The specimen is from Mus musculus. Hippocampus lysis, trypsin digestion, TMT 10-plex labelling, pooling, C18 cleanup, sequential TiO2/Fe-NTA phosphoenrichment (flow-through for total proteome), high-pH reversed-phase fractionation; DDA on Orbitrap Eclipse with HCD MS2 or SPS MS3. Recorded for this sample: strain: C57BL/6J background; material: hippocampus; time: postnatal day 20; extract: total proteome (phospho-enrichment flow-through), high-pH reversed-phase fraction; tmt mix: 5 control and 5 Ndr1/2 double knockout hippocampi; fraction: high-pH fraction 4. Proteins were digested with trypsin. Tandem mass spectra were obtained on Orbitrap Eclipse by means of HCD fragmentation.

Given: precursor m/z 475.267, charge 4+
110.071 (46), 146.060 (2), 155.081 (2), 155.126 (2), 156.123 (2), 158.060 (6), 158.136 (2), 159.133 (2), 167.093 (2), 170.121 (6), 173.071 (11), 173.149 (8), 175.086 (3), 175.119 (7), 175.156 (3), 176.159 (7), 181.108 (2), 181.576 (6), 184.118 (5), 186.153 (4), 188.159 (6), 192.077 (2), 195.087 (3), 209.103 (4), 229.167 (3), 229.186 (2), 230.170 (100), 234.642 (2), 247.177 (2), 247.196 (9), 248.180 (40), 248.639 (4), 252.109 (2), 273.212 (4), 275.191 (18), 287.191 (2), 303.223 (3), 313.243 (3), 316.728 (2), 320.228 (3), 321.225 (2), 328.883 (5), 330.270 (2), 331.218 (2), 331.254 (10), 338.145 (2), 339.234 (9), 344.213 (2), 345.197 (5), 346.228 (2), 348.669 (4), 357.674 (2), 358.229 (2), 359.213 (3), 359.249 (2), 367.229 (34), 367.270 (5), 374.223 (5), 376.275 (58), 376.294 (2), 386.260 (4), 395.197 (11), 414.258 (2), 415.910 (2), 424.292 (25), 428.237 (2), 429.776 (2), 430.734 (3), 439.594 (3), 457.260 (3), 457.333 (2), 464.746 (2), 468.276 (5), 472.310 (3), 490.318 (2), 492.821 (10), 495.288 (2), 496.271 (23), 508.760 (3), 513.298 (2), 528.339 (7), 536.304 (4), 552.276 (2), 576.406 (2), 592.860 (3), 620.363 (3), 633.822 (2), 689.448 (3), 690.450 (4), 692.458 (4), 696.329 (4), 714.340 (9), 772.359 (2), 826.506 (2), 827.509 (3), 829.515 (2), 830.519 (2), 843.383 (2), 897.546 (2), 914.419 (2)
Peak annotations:
| m/z | ion |
|---|---|
| 376.275 | y1 +K[+229.1629] |
| 367.270 | y2^2+ +K[+229.1629] |
| 424.292 | y3^2+ +N |
| 492.821 | y4^2+ +H |
| 328.883 | y4^3+ |
| 528.339 | y5^2+ +A |
| 592.860 | y6^2+ +E |
| 367.229 | b1 +[+229.1629]-H |
| 184.118 | b1^2+ |
| 496.271 | b2 +E |
| 248.639 | b2^2+ |
| 714.340 | b3 +W[+31.9898] |
| 357.674 | b3^2+ |
| 843.383 | b4 +E |
| 914.419 | b5 +A |
| 359.249 | y1-NH3 |
| 696.329 | b3-H2O |
| 348.669 | b3-H2O^2+ |
| 339.234 | a1 |
| 468.276 | a2 |
| 338.145 | EAH internal |
| 110.071 | imm(H) |
| 230.170 | intact tag |
Matches:
- [+229.1629]-HEW[+31.9898]EAHNK[+229.1629]K[+229.1629], 90%
Mods: a TMT 6/10/11-plex tag on the N-terminus, dioxidation on W3, a TMT 6/10/11-plex tag on K8 and a TMT 6/10/11-plex tag on K9
Formula: C76[13C]12H135N20[15N]3O23
Monoisotopic mass: 1897.0415 Da
Explained intensity: 54%
Bonds covered: 8 of 8
Protein match: Spectrin beta chain, non-erythrocytic 1 (Sptbn1, Q62261)
Organism: Mus musculus
Neutral mass: 1897.039 Da